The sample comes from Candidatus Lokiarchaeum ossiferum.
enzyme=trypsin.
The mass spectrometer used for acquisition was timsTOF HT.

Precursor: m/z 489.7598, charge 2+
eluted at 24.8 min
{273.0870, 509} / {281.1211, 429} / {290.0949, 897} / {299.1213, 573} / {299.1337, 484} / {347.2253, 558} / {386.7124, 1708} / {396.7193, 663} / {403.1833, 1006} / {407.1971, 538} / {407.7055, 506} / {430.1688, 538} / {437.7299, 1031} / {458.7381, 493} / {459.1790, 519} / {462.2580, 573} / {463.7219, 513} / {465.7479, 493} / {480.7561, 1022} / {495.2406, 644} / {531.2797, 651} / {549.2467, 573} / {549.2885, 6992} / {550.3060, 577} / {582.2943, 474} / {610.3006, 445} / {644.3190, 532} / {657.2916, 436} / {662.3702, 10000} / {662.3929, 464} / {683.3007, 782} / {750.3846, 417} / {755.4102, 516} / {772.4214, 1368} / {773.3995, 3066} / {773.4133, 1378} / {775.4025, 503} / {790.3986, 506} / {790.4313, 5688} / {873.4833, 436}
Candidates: {"STQLSDSLK": "99%"}
Mods: none
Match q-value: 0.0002
Protein: Uncharacterized protein (NEF87_004556, A0ABY6I0C3)
Location: 230-238
Measured neutral mass: 977.505 Da
Order not shown by the fragments: S1-T2, S7-K9
Explained peaks:
{273.0870, 509} (?) / {281.1211, 429} (?) / {290.0949, 897} (?) / {299.1213, 573} (?) / {299.1337, 484} (b3-H2O) / {347.2253, 558} (y3) / {386.7124, 1708} (y7-H2O²⁺) / {396.7193, 663} (?) / {403.1833, 1006} (internal-LSDS) / {407.1971, 538} (?) / {407.7055, 506} (?) / {430.1688, 538} (?) / {437.7299, 1031} (y8-NH3²⁺) / {458.7381, 493} (?) / {459.1790, 519} (?) / {462.2580, 573} (y4) / {463.7219, 513} (?) / {465.7479, 493} (?) / {480.7561, 1022} (precursor-H2O²⁺) / {495.2406, 644} (?) / {531.2797, 651} (y5-H2O) / {549.2467, 573} (?) / {549.2885, 6992} (y5) / {550.3060, 577} (?) / {582.2943, 474} (?) / {610.3006, 445} (?) / {644.3190, 532} (?) / {657.2916, 436} (?) / {662.3702, 10000} (y6) / {662.3929, 464} (?) / {683.3007, 782} (?) / {750.3846, 417} (?) / {755.4102, 516} (?) / {772.4214, 1368} (y7-H2O) / {773.3995, 3066} (y7-NH3) / {773.4133, 1378} (?) / {775.4025, 503} (?) / {790.3986, 506} (?) / {790.4313, 5688} (y7) / {873.4833, 436} (y8-H2O)